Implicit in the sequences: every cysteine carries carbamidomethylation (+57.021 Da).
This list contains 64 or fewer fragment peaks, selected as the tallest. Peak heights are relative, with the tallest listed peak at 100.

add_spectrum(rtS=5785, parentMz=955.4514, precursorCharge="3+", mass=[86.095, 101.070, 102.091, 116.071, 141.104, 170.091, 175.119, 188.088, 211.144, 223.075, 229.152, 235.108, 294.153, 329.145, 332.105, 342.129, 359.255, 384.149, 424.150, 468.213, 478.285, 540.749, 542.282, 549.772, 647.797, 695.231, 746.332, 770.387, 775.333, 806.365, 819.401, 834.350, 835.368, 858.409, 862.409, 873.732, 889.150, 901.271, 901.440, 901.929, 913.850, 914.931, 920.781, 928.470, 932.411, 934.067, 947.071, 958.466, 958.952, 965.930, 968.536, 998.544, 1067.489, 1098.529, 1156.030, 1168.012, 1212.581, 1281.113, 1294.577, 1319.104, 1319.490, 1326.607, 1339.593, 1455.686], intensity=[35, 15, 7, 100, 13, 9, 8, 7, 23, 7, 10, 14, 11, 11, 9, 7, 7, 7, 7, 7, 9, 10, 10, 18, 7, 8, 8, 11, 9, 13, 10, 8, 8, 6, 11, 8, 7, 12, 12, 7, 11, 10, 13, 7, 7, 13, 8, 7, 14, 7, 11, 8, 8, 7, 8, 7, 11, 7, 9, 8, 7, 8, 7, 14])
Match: GVHIAEYAEQLDEPLYSGDFDATNLP [fairly confident, 90%]
Mods: none | Elemental formula: C128H186N30O45 | Monoisotopic mass: 2863.3188 Da | Bonds covered: 10 of 25 | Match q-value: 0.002 | Neutral mass: 2863.332 Da | Peptide ends: one end was not made by the enzyme
Annotated peaks: 116.071 y1, 229.152 y2, 294.153 b3, 478.285 b5, 770.387 b7, 1098.529 b10, 549.772 b10 2+, 1326.607 b12, 1455.686 b13, 914.931 b16 2+, 958.466 b17 2+, 211.144 y2-H2O, 932.411 y9-NH3, 1294.577 y12-H2O, 540.749 b10-H2O 2+, 329.145 AEQ internal, 342.129 DEP internal, 86.095 imm(L/I), 101.070 imm(Q)

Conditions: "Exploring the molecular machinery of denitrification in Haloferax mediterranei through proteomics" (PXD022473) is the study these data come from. The analysed material came from Haloferax mediterranei ATCC 33500. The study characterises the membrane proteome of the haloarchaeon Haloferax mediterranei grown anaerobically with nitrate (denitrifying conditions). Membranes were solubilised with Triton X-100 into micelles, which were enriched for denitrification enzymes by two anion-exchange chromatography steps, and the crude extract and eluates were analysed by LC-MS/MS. Recorded for this sample: strain: R-4 (ATCC 33500); material: membrane fraction (detergent micelles); genotype: wild type; treatment: anaerobic with 50 mM nitrate (denitrifying); time: 6 days anaerobic incubation; medium: 20% salt water with 0.5% yeast extract; extract: Triton X-100 solubilised membrane proteins; method: reversed-phase peptide LC, positive ESI QTOF, Auto MS/MS. The proteins had been digested by trypsin. Peptides were fragmented with CID.